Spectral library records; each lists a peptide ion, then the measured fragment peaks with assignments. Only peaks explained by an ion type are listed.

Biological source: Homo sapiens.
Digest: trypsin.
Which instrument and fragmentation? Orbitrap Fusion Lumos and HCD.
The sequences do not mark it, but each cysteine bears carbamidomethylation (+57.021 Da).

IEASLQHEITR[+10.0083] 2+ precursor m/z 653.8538
185.127/20 <y1>
201.123/17 <internal SL>
215.139/48 <a2>
243.134/63 <b2>
314.171/17 <b3>
383.193/16 <b4-H2O>
399.261/14 <y3>
401.203/13 <b4>
497.272/34 <y8^2>
528.298/20 <y4>
532.791/73 <y9^2>
588.306/24 <y10-H2O^2>
597.311/34 <y10^2>
645.336/34 <precursor-NH3^2>
665.360/67 <y5>
793.418/58 <y6>
906.500/36 <y7>
993.538/51 <y8>
1064.573/100 <y9>
1193.621/27 <y10>
Conf.: 99%

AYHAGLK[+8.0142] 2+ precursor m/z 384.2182
110.071/26 <H immonium>
136.075/100 <Y immonium>
137.116/41 <y1-H2O>
155.127/24 <y1>
207.113/67 <a2>
235.108/3 <b2>
242.150/13 <internal AGL>
258.655/3 <y5-NH3^2>
267.168/47 <y5^2>
273.135/5 <internal YH-CO>
301.130/31 <internal YH>
340.188/3 <y6-NH3^2>
344.172/4 <a3>
348.700/13 <y6^2>
354.157/19 <b3-H2O>
372.168/57 <b3>
379.210/10 <internal HAGL>
396.271/31 <y4>
516.307/3 <y5-NH3>
533.330/43 <y5>
613.314/2 <b6>
696.395/8 <y6>
Conf.: 90%

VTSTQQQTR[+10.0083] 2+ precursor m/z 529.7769
161.092/4 <internal TS-CO>
171.076/4 <internal TS-H2O>
173.128/32 <a2>
183.113/8 <b2-H2O>
185.127/6 <y1>
189.087/5 <internal TS>
201.123/23 <b2>
212.102/1 <internal TQ-H2O>
230.113/2 <internal TQ>
270.145/6 <b3-H2O>
286.175/7 <y2>
326.675/2 <y5-H2O^2>
335.679/3 <y5^2>
371.193/3 <b4-H2O>
377.198/3 <y6-H2O^2>
377.692/3 <y6-NH3^2>
386.204/5 <y6^2>
414.234/9 <y3>
420.714/7 <y7-H2O^2>
429.719/4 <y7^2>
480.243/5 <y8^2>
520.775/3 <precursor-H2O^2>
521.260/3 <precursor-NH3^2>
525.266/3 <y4-NH3>
542.293/27 <y4>
652.335/2 <y5-H2O>
653.328/4 <y5-NH3>
670.352/26 <y5>
753.382/2 <y6-H2O>
754.374/1 <y6-NH3>
771.400/25 <y6>
840.419/4 <y7-H2O>
841.410/5 <y7-NH3>
858.432/100 <y7>
941.469/3 <y8-H2O>
942.461/2 <y8-NH3>
959.479/27 <y8>
Conf.: 99%